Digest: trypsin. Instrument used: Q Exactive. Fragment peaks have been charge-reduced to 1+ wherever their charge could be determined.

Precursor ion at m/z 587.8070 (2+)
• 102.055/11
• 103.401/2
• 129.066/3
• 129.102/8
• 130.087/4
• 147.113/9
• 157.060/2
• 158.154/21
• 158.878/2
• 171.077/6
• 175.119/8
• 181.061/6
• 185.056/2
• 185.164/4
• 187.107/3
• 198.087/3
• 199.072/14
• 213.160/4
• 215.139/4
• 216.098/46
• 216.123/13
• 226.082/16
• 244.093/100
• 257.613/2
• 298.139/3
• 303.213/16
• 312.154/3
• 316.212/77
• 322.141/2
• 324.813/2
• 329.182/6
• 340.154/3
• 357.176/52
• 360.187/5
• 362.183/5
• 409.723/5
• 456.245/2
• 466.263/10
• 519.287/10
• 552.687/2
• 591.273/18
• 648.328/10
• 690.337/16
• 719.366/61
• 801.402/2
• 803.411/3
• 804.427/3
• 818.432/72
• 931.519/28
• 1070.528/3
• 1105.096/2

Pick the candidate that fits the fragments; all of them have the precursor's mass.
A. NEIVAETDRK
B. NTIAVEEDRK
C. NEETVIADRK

Answer: A
b and y ions with a match: 13 for A, 4 for B and 5 for C.

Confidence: almost certain
Peak identities: 102.055: Imm-E | 129.102: y1-H2O | 130.087: y1-NH3 | 147.113: y1 | 185.164: int(IV-CO) | 213.160: int(IV) | 216.098: a2 | 226.082: b2-H2O | 244.093: b2 | 303.213: y2 | 329.182: a3 | 340.154: b3-NH3 | 357.176: b3 | 360.187: y6++ | 409.723: y7++ | 456.245: b4 | 466.263: y8++ | 519.287: y4 | 648.328: y5 | 719.366: y6 | 801.402: y7-NH3 | 818.432: y7 | 931.519: y8